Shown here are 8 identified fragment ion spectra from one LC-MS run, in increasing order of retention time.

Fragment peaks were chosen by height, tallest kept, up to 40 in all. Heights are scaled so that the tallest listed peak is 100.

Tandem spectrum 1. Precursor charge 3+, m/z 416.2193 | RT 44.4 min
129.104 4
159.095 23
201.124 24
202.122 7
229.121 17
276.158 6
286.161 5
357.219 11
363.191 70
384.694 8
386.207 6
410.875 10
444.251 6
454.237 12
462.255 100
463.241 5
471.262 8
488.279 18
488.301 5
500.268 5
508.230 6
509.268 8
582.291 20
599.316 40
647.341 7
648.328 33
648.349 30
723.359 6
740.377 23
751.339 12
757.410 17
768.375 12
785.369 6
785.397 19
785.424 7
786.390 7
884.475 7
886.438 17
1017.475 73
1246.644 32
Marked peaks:
276.158,y2 +EK
363.191,y3 +S
462.255,y4 +V
648.328,y5 +W
357.219,b3 +KDI
471.262,b4 +N
599.316,b5 +Q
785.397,b6 +W
884.475,b7 +V
129.104,y1-H2O
444.251,y4-H2O
454.237,b4-NH3
582.291,b5-NH3
768.375,b6-NH3
384.694,b6-NH3++
757.410,a6
201.124,internal DI-CO
229.121,internal DI
159.095,imm. W
Plausible peptides: {"KDINQWVSEK": "secure, 99%"}
Elemental formula: C55H87N15O18

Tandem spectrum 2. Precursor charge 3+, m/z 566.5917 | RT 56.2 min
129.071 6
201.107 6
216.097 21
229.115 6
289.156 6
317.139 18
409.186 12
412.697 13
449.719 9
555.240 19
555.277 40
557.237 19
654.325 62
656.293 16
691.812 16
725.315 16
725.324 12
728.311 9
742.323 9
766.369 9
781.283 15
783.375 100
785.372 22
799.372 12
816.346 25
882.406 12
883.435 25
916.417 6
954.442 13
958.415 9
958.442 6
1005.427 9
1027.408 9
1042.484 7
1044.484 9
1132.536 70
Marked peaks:
654.325,y5
783.375,y6 +E
1042.484,y8 +C[Carbamidomethyl]V
216.097,b2 +SQ
656.293,b6
816.346,b7 +C[Carbamidomethyl]
1027.408,b9-NH3
289.156,a3
Plausible peptides: {"SQTPNQC[Carbamidomethyl]VEVFC[Carbamidomethyl]TK": "probable, 90%"}
Elemental formula: C70H112N20O25S2
Protein match: CUB domain-containing protein (D915_005998, A0A4E0R982)

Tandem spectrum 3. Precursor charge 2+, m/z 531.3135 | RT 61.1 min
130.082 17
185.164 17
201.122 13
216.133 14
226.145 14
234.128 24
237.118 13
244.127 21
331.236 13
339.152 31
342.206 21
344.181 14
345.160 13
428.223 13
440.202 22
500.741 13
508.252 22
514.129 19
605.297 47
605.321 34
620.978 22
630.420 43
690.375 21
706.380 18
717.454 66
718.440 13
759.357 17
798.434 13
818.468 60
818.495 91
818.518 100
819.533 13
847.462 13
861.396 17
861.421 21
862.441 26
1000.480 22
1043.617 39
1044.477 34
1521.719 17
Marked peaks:
331.236,y3 +ALK
630.420,y6 +SVI
717.454,y7 +S
818.495,y8 +T
244.127,b3 +SGV
216.133,a3
Plausible peptides: {"SGVTSSVIALK": "probable, 90%"}
Elemental formula: C46H84N12O16
Protein match: DM14 domain-containing protein (D915_002911, A0A4E0RX64)

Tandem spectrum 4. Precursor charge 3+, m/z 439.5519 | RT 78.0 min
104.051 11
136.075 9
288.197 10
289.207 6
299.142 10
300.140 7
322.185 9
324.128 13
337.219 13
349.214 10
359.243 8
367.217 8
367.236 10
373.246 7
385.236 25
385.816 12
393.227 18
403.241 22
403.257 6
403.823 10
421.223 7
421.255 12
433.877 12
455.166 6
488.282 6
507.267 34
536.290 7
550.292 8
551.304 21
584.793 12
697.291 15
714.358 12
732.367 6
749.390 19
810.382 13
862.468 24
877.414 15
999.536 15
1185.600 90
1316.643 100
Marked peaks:
322.185,y2 +FR
393.227,y3 +A
507.267,y4 +N
749.390,y6 +EL
862.468,y7 +L
999.536,y8 +H
1185.600,y10 +DA
455.166,b4
697.291,b6 +LE
810.382,b7 +L
732.367,y6-NH3
584.793,y10-NH3++
433.877,parent-NH3+++
1316.643,parent
324.128,internal DAH
104.051,imm. M
Plausible peptides: {"MDAHLELNAFR": "secure, 99%"}
Elemental formula: C57H89N17O17S
Protein match: Phospholipid-transporting ATPase (D915_003458, A0A4E0RFL8)

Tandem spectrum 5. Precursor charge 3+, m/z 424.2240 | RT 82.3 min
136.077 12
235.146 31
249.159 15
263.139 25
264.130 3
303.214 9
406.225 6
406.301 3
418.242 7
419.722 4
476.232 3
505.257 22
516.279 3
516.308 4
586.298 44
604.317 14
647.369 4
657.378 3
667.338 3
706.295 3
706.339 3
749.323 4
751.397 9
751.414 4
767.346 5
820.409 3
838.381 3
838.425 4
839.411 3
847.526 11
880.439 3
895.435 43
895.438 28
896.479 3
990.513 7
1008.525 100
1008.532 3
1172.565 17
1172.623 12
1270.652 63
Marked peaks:
303.214,y2 +RK
418.242,y3 +D
604.317,y4 +W
751.397,y5 +F
838.425,y6 +S
419.722,y6++
895.438,y7 +G
1008.525,y8 +I
586.298,y9++ +Y
263.139,b2 +VY
667.338,b6
820.409,y6-H2O
990.513,y8-H2O
235.146,a2
1270.652,parent
136.077,imm. Y
Plausible peptides: {"VYIGSFWDRK": "secure, 99%"}
Elemental formula: C61H87N15O15
Protein match: Receptor Mediated Endocytosis (D915_007309, A0A4E0R247)

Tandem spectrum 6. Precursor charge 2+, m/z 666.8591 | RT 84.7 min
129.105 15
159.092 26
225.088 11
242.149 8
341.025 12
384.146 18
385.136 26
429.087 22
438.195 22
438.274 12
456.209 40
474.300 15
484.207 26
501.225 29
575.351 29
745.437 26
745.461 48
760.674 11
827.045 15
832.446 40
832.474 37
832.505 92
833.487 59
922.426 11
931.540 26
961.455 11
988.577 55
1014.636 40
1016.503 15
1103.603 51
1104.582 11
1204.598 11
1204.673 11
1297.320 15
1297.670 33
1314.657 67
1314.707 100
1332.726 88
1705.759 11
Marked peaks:
474.300,y4
575.351,y5 +T
745.461,y7 +GL
832.474,y8 +S
931.540,y9 +V
988.577,y10 +G
1103.603,y11 +D
1204.673,y12 +T
501.225,b5
384.146,b4-H2O
385.136,b4-NH3
484.207,b5-NH3
Plausible peptides: {"QTDGVSGLTSLVR": "secure, 99%"}
Elemental formula: C55H97N17O21
Protein match: Leucine-rich repeat-containing protein 23 (D915_007453, A0A4E0R1F5)

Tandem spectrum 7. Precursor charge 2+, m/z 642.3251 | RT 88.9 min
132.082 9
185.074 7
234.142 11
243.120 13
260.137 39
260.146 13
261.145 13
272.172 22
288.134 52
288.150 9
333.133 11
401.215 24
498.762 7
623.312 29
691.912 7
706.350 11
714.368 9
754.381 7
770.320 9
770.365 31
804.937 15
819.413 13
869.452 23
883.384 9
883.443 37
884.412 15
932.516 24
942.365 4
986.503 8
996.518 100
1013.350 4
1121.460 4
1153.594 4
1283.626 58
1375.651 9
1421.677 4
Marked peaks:
234.142,y2 +SK
623.312,y6
770.365,y7 +M[Oxidation]
883.443,y8 +L
996.518,y9 +I
498.762,y9++
288.134,b2 +TW
401.215,b3 +I
706.350,y7-CH4SO
932.516,y9-CH4SO
986.503,b9-CH4SO
260.137,a2
Plausible peptides: {"TWILM[Oxidation]GQGFSK": "secure, 99%"}
Elemental formula: C59H90N14O16S
Protein match: MHD domain-containing protein (D915_007722, A0A4E0R592)

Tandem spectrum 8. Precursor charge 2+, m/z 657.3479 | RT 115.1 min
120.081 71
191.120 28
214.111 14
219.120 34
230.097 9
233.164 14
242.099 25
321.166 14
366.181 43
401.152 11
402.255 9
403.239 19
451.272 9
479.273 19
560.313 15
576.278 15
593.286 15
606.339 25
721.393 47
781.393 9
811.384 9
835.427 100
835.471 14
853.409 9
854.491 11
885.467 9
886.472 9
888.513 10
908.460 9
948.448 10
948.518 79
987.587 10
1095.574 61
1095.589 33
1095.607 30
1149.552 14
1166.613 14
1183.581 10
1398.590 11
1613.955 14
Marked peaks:
721.393,y7
835.427,y8 +N
948.518,y9 +I
1095.589,y10 +F
1166.613,y11 +A
366.181,b3 +FAF
479.273,b4 +I
576.278,b5-NH3
1149.552,b11-H2O
191.120,a2
451.272,a4
120.081,imm. F
Plausible peptides: {"FAFINDGFALAK": "probable, 90%"}
Elemental formula: C64H92N14O16
Protein match: Aminopeptidase (D915_002209, A0A4E0RW77)

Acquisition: The sample was prepared from Fasciola hepatica. Extracellular vesicles from 5 h adult worm excretory-secretory culture, concentrated by gravity flow dialysis (1000 kDa) and 0.2 µm filtered; in-solution trypsin digestion, C18 stage tip, nanoLC-ESI-MS/MS on Orbitrap Fusion, Mascot/Scaffold search. Sample details: material: extracellular vesicles from excretory-secretory products; time: adult stage, 5 h culture; extract: gravity flow dialysis isolation. Digestion of the proteins employed trypsin.